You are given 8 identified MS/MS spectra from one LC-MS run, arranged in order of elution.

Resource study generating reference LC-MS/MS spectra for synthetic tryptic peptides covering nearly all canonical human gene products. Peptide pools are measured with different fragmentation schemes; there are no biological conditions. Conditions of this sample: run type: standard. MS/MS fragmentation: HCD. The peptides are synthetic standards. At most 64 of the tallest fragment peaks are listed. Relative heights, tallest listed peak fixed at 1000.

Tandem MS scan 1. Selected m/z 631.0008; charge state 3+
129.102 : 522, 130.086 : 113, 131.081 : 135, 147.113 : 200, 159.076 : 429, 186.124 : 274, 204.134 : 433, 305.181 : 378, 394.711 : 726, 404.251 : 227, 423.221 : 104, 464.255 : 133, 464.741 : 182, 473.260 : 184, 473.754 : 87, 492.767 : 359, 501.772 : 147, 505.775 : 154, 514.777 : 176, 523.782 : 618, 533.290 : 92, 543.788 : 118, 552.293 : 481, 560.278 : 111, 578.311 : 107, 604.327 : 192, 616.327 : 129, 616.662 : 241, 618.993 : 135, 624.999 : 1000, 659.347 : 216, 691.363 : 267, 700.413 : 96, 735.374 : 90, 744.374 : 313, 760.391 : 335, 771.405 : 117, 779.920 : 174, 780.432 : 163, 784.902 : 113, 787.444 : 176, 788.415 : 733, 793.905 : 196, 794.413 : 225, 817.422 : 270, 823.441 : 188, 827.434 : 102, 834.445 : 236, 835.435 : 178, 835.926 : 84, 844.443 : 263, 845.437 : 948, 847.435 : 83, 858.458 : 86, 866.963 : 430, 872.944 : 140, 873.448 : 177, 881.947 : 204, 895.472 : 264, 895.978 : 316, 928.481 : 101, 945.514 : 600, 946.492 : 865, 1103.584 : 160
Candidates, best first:
* TGSSARVTGKTGPSAEVTGK (confidence 0.99)
Calculated monoisotopic mass: 1889.9807 Da; Matched intensity: 85%; Order taken from the database: S4-R6
Peak identities: 147.113: y1; 204.134: y2; 305.181: y3; 404.251: y4; 533.290: y5; 604.327: y6; 691.363: y7; 788.415: y8; 394.711: y8++; 845.437: y9; 423.221: y9++; 946.492: y10; 823.441: y17++; 866.963: y18++; 578.311: y18+++; 895.472: y19++; 159.076: b2; 560.278: b6; 659.347: b7; 760.391: b8; 817.422: b9; 945.514: b10; 473.260: b10++; 523.782: b11++; 1103.584: b12; 552.293: b12++; 744.374: b16++; 793.905: b17++; 844.443: b18++; 872.944: b19++; 129.102: y1-H2O; 130.086: y1-NH3; 186.124: y2-H2O; 827.434: y9-H2O; 858.458: y18-NH3++; 928.481: b10-NH3; 464.255: b10-H2O++; 464.741: b10-NH3++; 514.777: b11-H2O++; 735.374: b16-H2O++; 784.902: b17-H2O++; 835.435: b18-H2O++; 835.926: b18-NH3++; 131.081: a2; 624.999: precursor-H2O+++; 794.413: b17++ isotope; 873.448: b19++ isotope; 895.978: y19++ isotope

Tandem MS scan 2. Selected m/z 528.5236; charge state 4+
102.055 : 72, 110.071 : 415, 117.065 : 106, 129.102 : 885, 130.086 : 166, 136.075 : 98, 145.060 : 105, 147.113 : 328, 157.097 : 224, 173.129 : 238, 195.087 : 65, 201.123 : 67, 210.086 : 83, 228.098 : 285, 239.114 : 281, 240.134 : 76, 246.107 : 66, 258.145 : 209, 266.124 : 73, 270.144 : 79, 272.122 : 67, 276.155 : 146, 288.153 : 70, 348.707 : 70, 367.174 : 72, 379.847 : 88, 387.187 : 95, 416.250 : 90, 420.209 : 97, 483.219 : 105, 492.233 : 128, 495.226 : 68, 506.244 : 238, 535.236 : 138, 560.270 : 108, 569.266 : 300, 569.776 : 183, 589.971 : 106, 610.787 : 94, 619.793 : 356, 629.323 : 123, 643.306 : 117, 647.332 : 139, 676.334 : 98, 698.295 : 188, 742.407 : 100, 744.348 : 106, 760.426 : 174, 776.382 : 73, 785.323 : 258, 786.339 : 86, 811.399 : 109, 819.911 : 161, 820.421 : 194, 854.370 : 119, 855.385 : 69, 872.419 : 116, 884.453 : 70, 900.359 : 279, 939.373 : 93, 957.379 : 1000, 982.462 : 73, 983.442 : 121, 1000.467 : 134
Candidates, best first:
* GSTVKSSLITHQQTHTEEK (confidence 0.99)
Calculated monoisotopic mass: 2110.0655 Da; Matched intensity: 65%; Order taken from the database: G1-S2, V4-K5, T16-E17
Peak identities: 147.113: y1; 276.155: y2; 506.244: y4; 643.306: y5; 744.348: y6; 872.419: y7; 1000.467: y8; 569.266: y9++; 379.847: y9+++; 619.793: y10++; 676.334: y11++; 776.382: y13++; 819.911: y14++; 145.060: b2; 246.107: b3; 647.332: b7; 760.426: b8; 129.102: y1-H2O; 130.086: y1-NH3; 258.145: y2-H2O; 387.187: y3-H2O; 855.385: y7-NH3; 982.462: y8-H2O; 983.442: y8-NH3; 492.233: y8-NH3++; 560.270: y9-H2O++; 610.787: y10-H2O++; 811.399: y14-NH3++; 228.098: b3-H2O; 629.323: b7-H2O; 742.407: b8-H2O; 117.065: a2; 173.129: int. TV-CO; 201.123: int. TV; 239.114: int. TH; 266.124: int. HQ; 270.144: int. STV-H2O; 288.153: int. STV; 367.174: int. THQ; 416.250: int. STVK; 102.055: imm(E); 110.071: imm(H)

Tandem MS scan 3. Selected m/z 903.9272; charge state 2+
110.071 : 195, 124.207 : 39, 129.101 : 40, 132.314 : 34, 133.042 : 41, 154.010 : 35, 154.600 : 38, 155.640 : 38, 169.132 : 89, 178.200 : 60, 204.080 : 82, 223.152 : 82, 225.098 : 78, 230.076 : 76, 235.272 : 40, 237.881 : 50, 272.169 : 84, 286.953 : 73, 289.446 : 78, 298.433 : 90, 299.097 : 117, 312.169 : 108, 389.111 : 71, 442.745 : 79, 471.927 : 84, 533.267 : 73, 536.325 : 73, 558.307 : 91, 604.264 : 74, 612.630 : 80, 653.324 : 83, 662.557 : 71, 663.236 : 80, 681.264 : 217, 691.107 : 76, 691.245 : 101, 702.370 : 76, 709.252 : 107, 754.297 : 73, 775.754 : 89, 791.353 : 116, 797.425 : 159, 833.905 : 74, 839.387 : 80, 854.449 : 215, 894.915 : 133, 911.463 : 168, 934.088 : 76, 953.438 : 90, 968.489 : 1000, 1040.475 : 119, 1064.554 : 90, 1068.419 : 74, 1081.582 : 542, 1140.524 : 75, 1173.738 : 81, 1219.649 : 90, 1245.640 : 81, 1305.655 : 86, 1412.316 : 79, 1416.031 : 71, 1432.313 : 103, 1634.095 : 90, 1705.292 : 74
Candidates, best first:
* QNSGDSHLGGGPAATAGGPR (confidence 0.90)
Calculated monoisotopic mass: 1805.8405 Da; Matched intensity: 45%; Order taken from the database: Q1-D5, S6-H7, P12-A14, T15-G18, P19-R20
Peak identities: 272.169: y2; 558.307: y6; 797.425: y9; 854.449: y10; 911.463: y11; 968.489: y12; 1081.582: y13; 1305.655: y15; 653.324: y15++; 312.169: y3-NH3; 1064.554: y13-NH3; 225.098: b2-H2O; 709.252: b7-NH3; 894.915: precursor-H2O++; 110.071: imm(H)

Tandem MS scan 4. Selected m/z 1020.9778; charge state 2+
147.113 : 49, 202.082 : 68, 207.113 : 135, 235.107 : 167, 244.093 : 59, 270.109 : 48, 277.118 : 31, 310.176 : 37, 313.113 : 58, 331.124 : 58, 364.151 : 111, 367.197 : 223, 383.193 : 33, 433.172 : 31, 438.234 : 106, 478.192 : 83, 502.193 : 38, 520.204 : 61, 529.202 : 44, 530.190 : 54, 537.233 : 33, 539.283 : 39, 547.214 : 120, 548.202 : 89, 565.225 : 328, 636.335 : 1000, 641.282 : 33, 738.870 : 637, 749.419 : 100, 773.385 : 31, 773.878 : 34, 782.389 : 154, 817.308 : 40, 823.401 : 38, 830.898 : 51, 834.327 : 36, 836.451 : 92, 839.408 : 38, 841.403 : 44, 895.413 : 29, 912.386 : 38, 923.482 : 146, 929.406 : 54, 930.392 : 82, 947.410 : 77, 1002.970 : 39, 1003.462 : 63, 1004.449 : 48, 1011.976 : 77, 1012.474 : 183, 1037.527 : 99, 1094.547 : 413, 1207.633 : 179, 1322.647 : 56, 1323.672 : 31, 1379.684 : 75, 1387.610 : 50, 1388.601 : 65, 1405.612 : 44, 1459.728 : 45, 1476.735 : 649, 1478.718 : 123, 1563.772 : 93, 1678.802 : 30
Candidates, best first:
* SFENSPGDLGNSSLPTAGYK (confidence 0.99)
Calculated monoisotopic mass: 2039.9436 Da; Matched intensity: 89%; Order taken from the database: S1-F2
Peak identities: 147.113: y1; 310.176: y2; 367.197: y3; 438.234: y4; 539.283: y5; 636.335: y6; 749.419: y7; 836.451: y8; 923.482: y9; 1037.527: y10; 1094.547: y11; 1207.633: y12; 1322.647: y13; 1379.684: y14; 1476.735: y15; 738.870: y15++; 1563.772: y16; 782.389: y16++; 839.408: y17++; 235.107: b2; 364.151: b3; 478.192: b4; 565.225: b5; 834.327: b8; 947.410: b9; 1405.612: b14; 773.385: y16-H2O++; 773.878: y16-NH3++; 830.898: y17-NH3++; 895.413: y18-NH3++; 547.214: b5-H2O; 548.202: b5-NH3; 929.406: b9-H2O; 930.392: b9-NH3; 1387.610: b14-H2O; 1388.601: b14-NH3; 207.113: a2; 537.233: a5; 1011.976: precursor-H2O++; 1012.474: precursor-NH3++; 202.082: int. NS; 244.093: int. EN; 270.109: int. PGD; 277.118: int. FE; 313.113: int. ENS-H2O; 331.124: int. ENS; 383.193: int. PGDL

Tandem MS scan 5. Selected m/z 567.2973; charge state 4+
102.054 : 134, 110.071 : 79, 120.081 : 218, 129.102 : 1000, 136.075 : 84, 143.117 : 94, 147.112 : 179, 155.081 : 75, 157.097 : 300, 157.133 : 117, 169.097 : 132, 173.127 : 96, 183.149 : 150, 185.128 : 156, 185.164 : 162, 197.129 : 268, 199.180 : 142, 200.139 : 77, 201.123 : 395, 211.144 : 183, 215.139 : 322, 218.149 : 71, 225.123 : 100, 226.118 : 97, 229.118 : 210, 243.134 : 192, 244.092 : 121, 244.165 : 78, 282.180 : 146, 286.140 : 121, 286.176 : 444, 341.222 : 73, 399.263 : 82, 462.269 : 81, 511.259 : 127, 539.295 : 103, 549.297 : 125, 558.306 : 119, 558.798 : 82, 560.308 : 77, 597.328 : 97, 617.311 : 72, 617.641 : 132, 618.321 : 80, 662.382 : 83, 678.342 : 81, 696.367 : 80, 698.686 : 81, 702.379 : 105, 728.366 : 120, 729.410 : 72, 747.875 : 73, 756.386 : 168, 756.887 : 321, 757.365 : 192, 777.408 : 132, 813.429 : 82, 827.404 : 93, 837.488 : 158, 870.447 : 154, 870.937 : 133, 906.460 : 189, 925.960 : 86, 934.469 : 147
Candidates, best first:
* GVEIENLGNLKC(+57.02)LNDHLEAK (confidence 0.90)
Calculated monoisotopic mass: 2265.1423 Da; Matched intensity: 30%; Order taken from the database: G1-V2, E5-L7, G8-D15, H16-E18
Peak identities: 147.112: y1; 218.149: y2; 597.328: y5; 756.386: y13++; 934.469: y16++; 157.097: b2; 286.140: b3; 200.139: y2-H2O; 201.123: y2-NH3; 747.875: y13-NH3++; 925.960: y16-NH3++; 129.102: a2; 102.054: imm(E); 110.071: imm(H)

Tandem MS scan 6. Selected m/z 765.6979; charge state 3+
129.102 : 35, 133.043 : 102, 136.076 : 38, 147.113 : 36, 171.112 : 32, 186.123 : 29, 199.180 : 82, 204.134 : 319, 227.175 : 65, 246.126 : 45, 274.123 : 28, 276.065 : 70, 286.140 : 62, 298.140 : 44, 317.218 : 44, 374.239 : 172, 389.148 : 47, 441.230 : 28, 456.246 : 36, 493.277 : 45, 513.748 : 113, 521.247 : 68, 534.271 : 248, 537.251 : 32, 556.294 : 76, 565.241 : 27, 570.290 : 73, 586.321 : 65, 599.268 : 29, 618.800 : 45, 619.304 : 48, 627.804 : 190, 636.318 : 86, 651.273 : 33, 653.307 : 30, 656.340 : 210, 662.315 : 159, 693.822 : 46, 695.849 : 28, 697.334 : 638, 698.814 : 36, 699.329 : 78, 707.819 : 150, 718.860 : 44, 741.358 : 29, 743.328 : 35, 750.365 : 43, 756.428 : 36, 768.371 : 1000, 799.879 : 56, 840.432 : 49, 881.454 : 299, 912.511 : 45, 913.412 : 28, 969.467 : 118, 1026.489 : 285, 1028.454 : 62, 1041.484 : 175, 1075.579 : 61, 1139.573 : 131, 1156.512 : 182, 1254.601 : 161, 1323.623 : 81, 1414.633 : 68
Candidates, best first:
* IIEHYPSEGLDC(+57.02)LAYC(+57.02)GIGK (confidence 0.99)
Calculated monoisotopic mass: 2294.0711 Da; Matched intensity: 82%; Order taken from the database: E3-H4, P6-S7
Peak identities: 147.113: y1; 204.134: y2; 317.218: y3; 374.239: y4; 534.271: y5; 697.334: y6; 768.371: y7; 881.454: y8; 441.230: y8++; 1041.484: y9; 521.247: y9++; 1156.512: y10; 227.175: b2; 493.277: b4; 656.340: b5; 840.432: b7; 969.467: b8; 1026.489: b9; 513.748: b9++; 1139.573: b10; 570.290: b10++; 1254.601: b11; 627.804: b11++; 1414.633: b12; 707.819: b12++; 799.879: b14++; 129.102: y1-H2O; 186.123: y2-H2O; 618.800: b11-H2O++; 698.814: b12-H2O++; 199.180: a2; 171.112: int. GL; 246.126: int. C(+57.02)L-CO; 274.123: int. C(+57.02)L; 276.065: int. DC(+57.02); 286.140: int. GLD; 389.148: int. LDC(+57.02); 599.268: int. PSEGLD; 133.043: imm(C(cam)); 136.076: imm(Y); 619.304: b11-H2O++ isotope

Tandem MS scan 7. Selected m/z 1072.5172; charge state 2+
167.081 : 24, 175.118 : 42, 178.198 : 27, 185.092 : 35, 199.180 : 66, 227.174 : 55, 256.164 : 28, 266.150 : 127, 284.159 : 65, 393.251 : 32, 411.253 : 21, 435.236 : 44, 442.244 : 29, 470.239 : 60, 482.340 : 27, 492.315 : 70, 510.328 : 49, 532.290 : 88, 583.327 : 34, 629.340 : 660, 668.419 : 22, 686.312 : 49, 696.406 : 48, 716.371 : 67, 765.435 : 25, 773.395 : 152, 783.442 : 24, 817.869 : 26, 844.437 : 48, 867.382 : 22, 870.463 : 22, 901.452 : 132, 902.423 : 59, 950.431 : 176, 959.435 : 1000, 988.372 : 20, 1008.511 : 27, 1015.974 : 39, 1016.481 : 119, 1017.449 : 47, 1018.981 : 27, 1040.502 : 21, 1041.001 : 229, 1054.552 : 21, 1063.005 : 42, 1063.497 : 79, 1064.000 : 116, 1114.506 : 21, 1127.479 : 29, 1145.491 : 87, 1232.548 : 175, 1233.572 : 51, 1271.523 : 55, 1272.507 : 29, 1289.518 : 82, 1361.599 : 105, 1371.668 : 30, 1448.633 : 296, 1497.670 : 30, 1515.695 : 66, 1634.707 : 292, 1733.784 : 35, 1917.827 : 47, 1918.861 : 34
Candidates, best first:
* LLPSVWSESEDGAGSPPPYR (confidence 0.99)
Calculated monoisotopic mass: 2143.0222 Da; Matched intensity: 80%; Order taken from the database: P3-S4, S9-E10, P18-Y19
Peak identities: 175.118: y1; 435.236: y3; 532.290: y4; 629.340: y5; 716.371: y6; 773.395: y7; 844.437: y8; 901.452: y9; 1016.481: y10; 1232.548: y12; 1361.599: y13; 1448.633: y14; 1634.707: y15; 817.869: y15++; 1733.784: y16; 867.382: y16++; 959.435: y18++; 1015.974: y19++; 227.174: b2; 411.253: b4; 510.328: b5; 696.406: b6; 783.442: b7; 1515.695: b15; 950.431: y18-H2O++; 393.251: b4-H2O; 492.315: b5-H2O; 765.435: b7-H2O; 1497.670: b15-H2O; 199.180: a2; 1063.497: precursor-H2O++; 1064.000: precursor-NH3++; 167.081: int. PS-H2O; 185.092: int. PS; 266.150: int. PSV-H2O; 284.159: int. PSV; 470.239: int. PSVW; 686.312: int. PSVWSE

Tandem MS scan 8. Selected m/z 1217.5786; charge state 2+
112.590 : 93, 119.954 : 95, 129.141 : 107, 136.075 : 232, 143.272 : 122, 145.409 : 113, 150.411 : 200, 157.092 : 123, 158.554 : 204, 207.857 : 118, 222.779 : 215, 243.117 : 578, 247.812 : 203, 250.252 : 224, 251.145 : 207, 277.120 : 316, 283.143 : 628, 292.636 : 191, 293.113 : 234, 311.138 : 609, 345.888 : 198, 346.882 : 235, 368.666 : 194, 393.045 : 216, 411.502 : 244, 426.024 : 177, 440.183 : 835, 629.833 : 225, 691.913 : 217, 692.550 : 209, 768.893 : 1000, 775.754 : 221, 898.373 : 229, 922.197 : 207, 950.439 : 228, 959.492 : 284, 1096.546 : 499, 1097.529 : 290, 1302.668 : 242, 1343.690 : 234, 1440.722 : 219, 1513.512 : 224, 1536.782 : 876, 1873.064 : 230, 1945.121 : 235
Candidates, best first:
* YFEITDEPPFVHYLNTFSSK (confidence 0.90)
Calculated monoisotopic mass: 2433.1529 Da; Matched intensity: 43%; Order taken from the database: Y1-F2, I4-E7, P8-V11, Y13-K20
Peak identities: 959.492: y8; 1096.546: y9; 1536.782: y13; 768.893: y13++; 311.138: b2; 440.183: b3; 898.373: b7; 283.143: a2; 277.120: int. FE; 136.075: imm(Y)